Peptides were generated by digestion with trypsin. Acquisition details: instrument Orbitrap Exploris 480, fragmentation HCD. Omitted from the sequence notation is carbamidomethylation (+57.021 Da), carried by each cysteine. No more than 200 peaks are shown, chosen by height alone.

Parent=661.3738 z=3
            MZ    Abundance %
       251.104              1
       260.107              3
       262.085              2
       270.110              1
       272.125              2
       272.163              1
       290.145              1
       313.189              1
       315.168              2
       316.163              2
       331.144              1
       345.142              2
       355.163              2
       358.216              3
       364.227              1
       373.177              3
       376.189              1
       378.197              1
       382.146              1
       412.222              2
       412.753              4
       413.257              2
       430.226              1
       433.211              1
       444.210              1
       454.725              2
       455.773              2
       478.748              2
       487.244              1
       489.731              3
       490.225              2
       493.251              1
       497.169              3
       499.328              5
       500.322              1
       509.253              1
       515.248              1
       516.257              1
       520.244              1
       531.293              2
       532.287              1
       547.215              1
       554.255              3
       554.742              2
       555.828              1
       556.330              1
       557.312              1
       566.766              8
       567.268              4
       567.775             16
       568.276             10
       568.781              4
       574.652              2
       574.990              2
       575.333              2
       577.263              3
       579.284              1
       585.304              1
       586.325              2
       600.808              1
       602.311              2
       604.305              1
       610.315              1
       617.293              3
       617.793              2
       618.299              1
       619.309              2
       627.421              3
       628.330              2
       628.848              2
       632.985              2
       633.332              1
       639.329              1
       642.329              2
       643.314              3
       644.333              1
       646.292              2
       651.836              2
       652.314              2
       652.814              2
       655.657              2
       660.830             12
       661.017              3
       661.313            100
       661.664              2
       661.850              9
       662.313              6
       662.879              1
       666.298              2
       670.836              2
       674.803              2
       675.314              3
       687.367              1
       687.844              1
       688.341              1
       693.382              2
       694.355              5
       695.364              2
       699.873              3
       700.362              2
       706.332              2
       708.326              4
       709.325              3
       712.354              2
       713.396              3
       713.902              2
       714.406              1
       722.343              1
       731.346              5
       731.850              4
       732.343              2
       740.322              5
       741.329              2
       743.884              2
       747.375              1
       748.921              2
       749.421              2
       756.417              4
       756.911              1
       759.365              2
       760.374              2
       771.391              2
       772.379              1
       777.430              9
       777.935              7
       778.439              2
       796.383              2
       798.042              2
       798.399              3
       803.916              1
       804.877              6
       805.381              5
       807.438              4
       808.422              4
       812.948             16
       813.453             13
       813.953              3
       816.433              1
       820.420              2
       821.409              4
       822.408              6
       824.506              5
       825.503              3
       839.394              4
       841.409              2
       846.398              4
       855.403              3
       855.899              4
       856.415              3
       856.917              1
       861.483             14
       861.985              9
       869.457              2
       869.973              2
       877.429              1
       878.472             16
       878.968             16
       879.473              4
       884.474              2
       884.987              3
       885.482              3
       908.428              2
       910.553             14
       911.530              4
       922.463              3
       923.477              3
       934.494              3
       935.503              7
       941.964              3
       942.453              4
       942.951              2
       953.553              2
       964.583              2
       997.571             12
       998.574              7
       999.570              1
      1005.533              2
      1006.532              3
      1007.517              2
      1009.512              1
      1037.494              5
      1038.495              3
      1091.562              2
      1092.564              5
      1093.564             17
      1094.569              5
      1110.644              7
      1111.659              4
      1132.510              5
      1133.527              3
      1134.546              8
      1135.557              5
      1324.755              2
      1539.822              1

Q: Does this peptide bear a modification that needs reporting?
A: No.

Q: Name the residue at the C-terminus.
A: Residue: lysine (K).

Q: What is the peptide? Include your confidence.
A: LLMAGATDVLSPADKPAIAK, near certain

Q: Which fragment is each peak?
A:
260.11: int MAG
315.17: int ADK
331.14: int MAGA
345.14: int GATD
358.22: b3
412.22: int PADK
455.77: y9++
499.33: y5
555.83: y11++
556.33: y11++ iso1
557.31: b6
627.42: y6
713.40: y14++
713.90: y14++ iso1
714.41: y14++ iso2
748.92: y15++
749.42: y15++ iso1
777.43: y16++
777.94: y16++ iso1
778.44: y16++ iso2
812.95: y17++
813.45: y17++ iso1
813.95: y17++ iso2
869.46: y18-H2O++
869.97: y18-NH3++
878.47: y18++
878.97: y18++ iso1
879.47: y18++ iso2
910.55: y9
997.57: y10
998.57: y10 iso1
999.57: y10 iso2
1110.64: y11
1324.76: y13

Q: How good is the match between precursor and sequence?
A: The error is +3.9 ppm, given a calculated m/z of 661.3712.

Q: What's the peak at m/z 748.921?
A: It is y15++ at m/z 748.921: the last 15 residues (ATDVLSPADKPAIAK), charge 2+.

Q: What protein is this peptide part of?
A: GSPII_E domain/HD domain/response regulator (MXAN_2807, Q1D8J9), residues 526 to 545.